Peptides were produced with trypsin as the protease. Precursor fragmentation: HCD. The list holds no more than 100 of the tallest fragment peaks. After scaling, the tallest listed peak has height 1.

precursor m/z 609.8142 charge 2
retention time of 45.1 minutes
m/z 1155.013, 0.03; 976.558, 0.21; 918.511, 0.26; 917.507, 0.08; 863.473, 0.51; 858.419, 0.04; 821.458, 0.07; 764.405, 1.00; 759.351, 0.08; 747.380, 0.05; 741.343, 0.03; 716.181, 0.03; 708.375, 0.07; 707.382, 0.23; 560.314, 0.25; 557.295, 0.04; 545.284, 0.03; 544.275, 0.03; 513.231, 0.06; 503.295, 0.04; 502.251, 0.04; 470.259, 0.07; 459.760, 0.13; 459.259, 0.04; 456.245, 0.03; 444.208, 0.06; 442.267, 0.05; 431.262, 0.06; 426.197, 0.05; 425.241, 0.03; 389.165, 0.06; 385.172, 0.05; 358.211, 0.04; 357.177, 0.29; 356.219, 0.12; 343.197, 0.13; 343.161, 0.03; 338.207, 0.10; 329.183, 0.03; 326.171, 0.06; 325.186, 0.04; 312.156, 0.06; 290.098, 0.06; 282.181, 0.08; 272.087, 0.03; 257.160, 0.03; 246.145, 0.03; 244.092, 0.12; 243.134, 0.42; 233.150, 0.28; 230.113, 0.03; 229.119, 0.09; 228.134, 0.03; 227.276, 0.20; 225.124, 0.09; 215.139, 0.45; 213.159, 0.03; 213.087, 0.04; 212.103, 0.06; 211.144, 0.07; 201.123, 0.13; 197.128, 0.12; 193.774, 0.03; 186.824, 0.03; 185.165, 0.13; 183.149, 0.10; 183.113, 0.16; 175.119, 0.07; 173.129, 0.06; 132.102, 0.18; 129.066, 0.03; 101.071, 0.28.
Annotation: 101.071 [imm. Q], 132.102 [y(1)], 201.123 [a(2)], 215.139 [y(2)-H2O], 229.119 [b(2)], 233.150 [y(2)], 272.087 [SSD-H2O internal], 290.098 [SSD internal], 329.183 [a(3)], 343.161 [DVQ internal], 343.197 [y(3)-H2O], 357.177 [b(3)], 389.165 [SSDV internal], 442.267 [y(4)-H2O], 444.208 [DQLS internal], 470.259 [b(4)], 557.295 [b(5)], 741.343 [b(7)-H2O], 759.351 [b(7)], 858.419 [b(8)]
What it could be:
1) IDQLSSDVQTL - secure
Chemical formula: C51H87N13O21 | Precursor error: -0.1 ppm | Bond coverage: 8 of 10 | Neutral mass: 1217.614 Da | Cleavage: one end was not made by the enzyme